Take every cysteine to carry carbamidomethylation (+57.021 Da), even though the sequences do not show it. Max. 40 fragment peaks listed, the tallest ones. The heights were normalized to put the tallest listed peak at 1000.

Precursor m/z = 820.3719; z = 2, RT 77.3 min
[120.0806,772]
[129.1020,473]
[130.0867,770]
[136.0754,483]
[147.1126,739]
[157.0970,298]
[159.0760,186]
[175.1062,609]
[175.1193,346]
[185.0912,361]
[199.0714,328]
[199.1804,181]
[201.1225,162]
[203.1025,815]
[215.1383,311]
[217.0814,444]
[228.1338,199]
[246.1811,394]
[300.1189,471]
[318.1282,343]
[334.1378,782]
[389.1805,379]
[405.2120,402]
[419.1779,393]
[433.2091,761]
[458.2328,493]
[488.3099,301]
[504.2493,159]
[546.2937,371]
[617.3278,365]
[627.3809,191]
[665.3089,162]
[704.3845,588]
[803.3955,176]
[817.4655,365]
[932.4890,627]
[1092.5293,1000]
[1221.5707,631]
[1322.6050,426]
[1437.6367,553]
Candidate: TTDTECDLTDEIVK, almost certain, 99%
PTMs: only the fixed ones | Monoisotopic mass: 1638.7294 Da | Error: -0.1 ppm | Share of listed intensity explained: 64% | Cleavages seen: 10 of 13 | From protein: Tissue factor (F3, P13726) | Protein positions: 84-97 | Taxon: Homo sapiens | Residues whose order the peaks leave open: T9-D10, E11-I12
Annotated peaks:
- 129.1020: y1-H2O
- 130.0867: y1-NH3
- 147.1126: y1
- 175.1062: a2
- 185.0912: b2-H2O
- 199.0714: internal TD-H2O
- 203.1025: b2
- 215.1383: internal LT
- 217.0814: internal TD
- 246.1811: y2
- 300.1189: b3-H2O
- 318.1282: b3
- 419.1779: b4
- 458.2328: y8-NH3++
- 488.3099: y4
- 704.3845: y6
- 817.4655: y7
- 932.4890: y8
- 1092.5293: y9
- 1221.5707: y10
- 1322.6050: y11
- 1437.6367: y12

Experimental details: Taxon: Homo sapiens. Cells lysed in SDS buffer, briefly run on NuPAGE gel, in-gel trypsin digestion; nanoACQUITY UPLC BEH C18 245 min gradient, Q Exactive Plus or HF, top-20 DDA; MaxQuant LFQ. Experimental condition: material: cultured cells; medium: RPMI 1640 with 10% fetal calf serum. Peptides were fragmented with HCD.